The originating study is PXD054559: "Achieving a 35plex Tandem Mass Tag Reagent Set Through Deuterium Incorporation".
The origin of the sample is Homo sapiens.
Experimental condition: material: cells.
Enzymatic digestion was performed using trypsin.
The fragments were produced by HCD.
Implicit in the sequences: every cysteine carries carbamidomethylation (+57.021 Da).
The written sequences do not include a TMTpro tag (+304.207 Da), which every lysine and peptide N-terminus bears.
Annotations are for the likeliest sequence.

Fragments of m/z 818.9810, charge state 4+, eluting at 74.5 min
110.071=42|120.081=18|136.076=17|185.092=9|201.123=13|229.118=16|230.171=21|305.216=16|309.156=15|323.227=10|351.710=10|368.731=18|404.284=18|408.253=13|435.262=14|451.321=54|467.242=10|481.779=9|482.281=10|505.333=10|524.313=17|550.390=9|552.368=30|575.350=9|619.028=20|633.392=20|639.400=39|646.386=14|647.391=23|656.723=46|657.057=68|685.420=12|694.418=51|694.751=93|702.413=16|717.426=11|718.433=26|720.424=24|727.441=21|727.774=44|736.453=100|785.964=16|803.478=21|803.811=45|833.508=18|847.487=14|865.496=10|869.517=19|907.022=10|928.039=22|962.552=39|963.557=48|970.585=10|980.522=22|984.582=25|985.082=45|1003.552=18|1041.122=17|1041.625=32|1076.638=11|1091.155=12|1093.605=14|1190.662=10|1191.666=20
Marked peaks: 451.321: y1+ +K, 552.368: y2+ +T, 639.400: y3+ +S, 736.453: y4+ +P, 368.731: y4++, 865.496: y5+ +E, 980.522: y6+ +D, 1093.605: y7+ +L, 404.284: b1+ +V, 869.517: b5+, 435.262: b5++, 785.964: b9++, 524.313: b9+++, 928.039: b12++ +NLG, 619.028: b12+++, 984.582: b13++ +L, 656.723: b13+++, 1041.122: b14++ +L, 694.418: b14+++, 727.441: b15+++ +V, 803.478: b17+++ +LD, 847.487: y5-H2O+, 185.092: int(PS), 201.123: int(LD-CO), 229.118: int(LD), 702.413: int(PDGK), 305.216: intact tag, 657.057: b13+++ 13C, 694.751: b14+++ 13C, 727.774: b15+++ 13C, 803.811: b17+++ 13C, 985.082: b13++ 13C, 1041.625: b14++ 13C
Suggested sequence: VPRPDGKPDNLGLLVLDEPSTK
How sure: 99%
Modified residues: only the fixed ones | Formula: C128[13C]21H249N31[15N]6O43 | Theoretical neutral mass: 3271.8962 Da | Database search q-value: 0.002 | Protein match: Intraflagellar transport protein 46 homolog (IFT46, Q9NQC8) | Protein positions: 119-140 | Taxon: Homo sapiens | Precursor neutral mass: 3271.895 Da | Order not fixed by the main ion series: P2-D5, G6-D9, N10-G12